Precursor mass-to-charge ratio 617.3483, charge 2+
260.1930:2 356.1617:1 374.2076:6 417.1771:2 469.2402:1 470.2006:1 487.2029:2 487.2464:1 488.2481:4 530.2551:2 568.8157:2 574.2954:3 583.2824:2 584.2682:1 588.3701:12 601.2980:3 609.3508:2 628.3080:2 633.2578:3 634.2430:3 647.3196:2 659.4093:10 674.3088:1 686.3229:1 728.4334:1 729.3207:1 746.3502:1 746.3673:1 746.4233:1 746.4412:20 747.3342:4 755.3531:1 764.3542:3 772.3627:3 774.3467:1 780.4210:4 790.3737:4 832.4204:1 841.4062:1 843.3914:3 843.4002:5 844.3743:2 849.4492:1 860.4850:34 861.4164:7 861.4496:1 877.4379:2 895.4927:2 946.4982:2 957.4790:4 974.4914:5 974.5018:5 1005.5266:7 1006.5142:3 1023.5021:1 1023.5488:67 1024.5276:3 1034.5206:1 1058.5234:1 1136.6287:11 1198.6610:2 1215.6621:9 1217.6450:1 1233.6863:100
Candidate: PIYNSAGSALIK 99%
Modifications: none
Theoretical neutral mass: 1232.6765 Da
Bonds covered: 9 of 11
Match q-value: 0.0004
Precursor neutral mass: 1232.682 Da
Fragment annotation: 260.1930 is y2, 374.2076 is b3, 488.2481 is b4, 568.8157 is y11(2+), 588.3701 is y6, 628.3080 is b6-H2O, 659.4093 is y7, 686.3229 is b7-NH3, 728.4334 is y8-H2O, 746.4412 is y8, 772.3627 is b8-H2O, 790.3737 is b8, 843.4002 is b9-H2O, 844.3743 is b9-NH3, 860.4850 is y9, 861.4164 is b9, 946.4982 is a10, 957.4790 is b10-NH3, 974.4914 is b10, 1005.5266 is y10-H2O, 1006.5142 is y10-NH3, 1023.5488 is y10, 1136.6287 is y11, 1233.6863 is prec

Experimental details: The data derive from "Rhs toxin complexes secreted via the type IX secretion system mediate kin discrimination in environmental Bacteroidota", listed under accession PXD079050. Taxon: Chryseobacterium nematophagum. The study asks how Rhs toxin complexes (RtnA, RtnB, RtnC) of Chryseobacterium nematophagum are secreted and whether secretion depends on the type IX secretion system. Culture supernatant proteins (secretomes) from wild type and a T9SS mutant were compared by label-free proteomics, three replicates each. Recorded for this sample: material: culture supernatant (secreted proteins); genotype: wild type; time: overnight culture; extract: TCA precipitation. Proteins were proteolysed with trypsin. Acquisition instrument: timsTOF HT.